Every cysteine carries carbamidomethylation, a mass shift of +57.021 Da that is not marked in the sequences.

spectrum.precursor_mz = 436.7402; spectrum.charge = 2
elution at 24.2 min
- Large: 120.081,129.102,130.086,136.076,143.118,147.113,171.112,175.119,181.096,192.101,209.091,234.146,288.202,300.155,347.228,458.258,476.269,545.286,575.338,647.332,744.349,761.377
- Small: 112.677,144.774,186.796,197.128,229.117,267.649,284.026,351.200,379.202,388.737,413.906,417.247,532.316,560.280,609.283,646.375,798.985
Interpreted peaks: y1 +K (147.11) | y2 +S (234.15) | y3 +I (347.23) | y4 +E (476.27) | y5 +V (575.34) | y6 +A (646.38) | y1-18 (129.10) | y1-17 (130.09) | y4-18 (458.26) | b2-18 (209.09) | AVE internal (300.16)
Suggested sequence: EPAVEISK
Estimated confidence: 99%
Modified residues: none | Chemical formula: C38H65N9O14 | Cleavages seen: 6 of 7 | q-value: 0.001

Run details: Biological source: Bacillus amyloliquefaciens. Sample conditions: strain: Ba168 (CGMCC 6462); material: culture supernatant proteins; medium: inorganic nitrogen medium (glucose, ammonium sulfate); time: 72 h; extract: ammonium sulfate precipitate, tryptic digest. Peptides were generated by digestion with trypsin. What were the spectra measured on? Q Exactive.